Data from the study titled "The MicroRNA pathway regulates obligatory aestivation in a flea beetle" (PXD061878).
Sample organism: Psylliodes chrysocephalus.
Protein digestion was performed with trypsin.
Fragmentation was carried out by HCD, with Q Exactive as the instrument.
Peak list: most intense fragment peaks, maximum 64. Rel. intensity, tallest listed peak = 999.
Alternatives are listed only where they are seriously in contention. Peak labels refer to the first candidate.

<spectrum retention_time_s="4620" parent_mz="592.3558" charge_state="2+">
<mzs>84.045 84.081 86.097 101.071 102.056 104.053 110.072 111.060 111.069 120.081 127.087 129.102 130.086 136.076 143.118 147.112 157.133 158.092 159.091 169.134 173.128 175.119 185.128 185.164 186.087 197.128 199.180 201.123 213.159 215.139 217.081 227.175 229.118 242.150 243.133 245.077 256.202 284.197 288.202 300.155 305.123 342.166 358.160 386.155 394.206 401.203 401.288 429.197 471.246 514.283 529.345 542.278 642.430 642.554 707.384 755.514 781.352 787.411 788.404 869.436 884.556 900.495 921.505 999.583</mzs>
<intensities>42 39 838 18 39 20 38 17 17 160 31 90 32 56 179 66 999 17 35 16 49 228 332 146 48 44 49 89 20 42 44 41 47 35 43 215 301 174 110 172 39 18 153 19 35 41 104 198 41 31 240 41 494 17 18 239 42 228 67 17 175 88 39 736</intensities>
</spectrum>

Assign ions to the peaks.
175.12 y1
288.20 y2
401.29 y3
529.35 y4
642.43 y5
755.51 y6
884.56 y7
999.58 y8
185.13 b2
300.16 b3
429.20 b4
542.28 b5
158.09 y1-NH3
157.13 a2
401.20 a4
514.28 a5
199.18 internal IL-CO
201.12 internal ID-CO
215.14 internal EI-CO
217.08 internal DE-CO
227.18 internal IL
229.12 internal ID
242.15 internal LQ
243.13 internal EI
245.08 internal DE
358.16 internal IDE
471.25 internal IDEI
84.05 E-H2O immonium
86.10 L/I immonium
101.07 Q immonium
102.06 E immonium

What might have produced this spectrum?
AIDEILQLLR
Conf.: very strong
Also possible: nothing close